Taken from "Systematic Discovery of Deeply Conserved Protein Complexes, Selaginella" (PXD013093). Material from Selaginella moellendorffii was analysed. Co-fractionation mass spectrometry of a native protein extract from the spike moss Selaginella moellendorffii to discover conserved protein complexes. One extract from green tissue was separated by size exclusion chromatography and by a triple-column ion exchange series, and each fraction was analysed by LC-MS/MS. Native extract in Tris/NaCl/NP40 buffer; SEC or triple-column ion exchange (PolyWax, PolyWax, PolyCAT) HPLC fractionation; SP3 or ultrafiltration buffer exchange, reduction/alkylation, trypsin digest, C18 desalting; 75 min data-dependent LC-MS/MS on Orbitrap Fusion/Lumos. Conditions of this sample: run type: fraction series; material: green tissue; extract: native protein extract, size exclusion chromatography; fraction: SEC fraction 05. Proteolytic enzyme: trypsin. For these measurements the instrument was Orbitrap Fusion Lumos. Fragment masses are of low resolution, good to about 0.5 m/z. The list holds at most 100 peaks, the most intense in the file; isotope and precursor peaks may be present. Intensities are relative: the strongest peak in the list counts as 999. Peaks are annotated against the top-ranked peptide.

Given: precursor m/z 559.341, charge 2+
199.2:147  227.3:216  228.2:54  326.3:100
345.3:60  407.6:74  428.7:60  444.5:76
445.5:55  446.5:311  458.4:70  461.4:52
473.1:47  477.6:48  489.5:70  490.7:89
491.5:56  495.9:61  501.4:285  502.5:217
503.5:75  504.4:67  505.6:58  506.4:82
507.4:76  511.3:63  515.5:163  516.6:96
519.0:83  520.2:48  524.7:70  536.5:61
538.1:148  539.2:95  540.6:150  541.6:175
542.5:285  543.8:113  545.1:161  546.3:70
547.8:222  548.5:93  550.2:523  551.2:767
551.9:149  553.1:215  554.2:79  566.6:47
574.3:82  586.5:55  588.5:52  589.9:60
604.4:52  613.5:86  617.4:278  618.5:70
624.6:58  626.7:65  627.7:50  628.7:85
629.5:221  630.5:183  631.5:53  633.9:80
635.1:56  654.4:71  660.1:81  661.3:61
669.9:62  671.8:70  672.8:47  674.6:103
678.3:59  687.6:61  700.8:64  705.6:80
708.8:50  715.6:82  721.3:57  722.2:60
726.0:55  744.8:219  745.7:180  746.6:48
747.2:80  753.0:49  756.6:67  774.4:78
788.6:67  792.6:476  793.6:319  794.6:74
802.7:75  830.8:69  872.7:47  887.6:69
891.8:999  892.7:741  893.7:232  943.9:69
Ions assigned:
ion	m/z
y4	444.5
y5 +G	501.4
y6 +Q	629.5
y7 +Y	792.6
y8 +V	891.8
y8(2+)	446.5
b2 +LI	227.3
b3 +V	326.3
b4 +Y	489.5
b5 +Q	617.4
b6 +G	674.6
a2	199.2
a4	461.4
precursor-H2O(2+)	550.2
b5 iso1	618.5
Suggested sequence: LIVYQGGVLR
Confidence in the match: 0.99
Formula: C52H88N14O13
Monoisotopic mass: 1116.6655 Da
Intensity explained: 30%
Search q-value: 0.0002
Protein match: Glucosidase II subunit alpha (SELMODRAFT_169507, D8R936)
Location: 82-91
Measured neutral mass: 1116.667 Da
Order taken from the database: G7-R10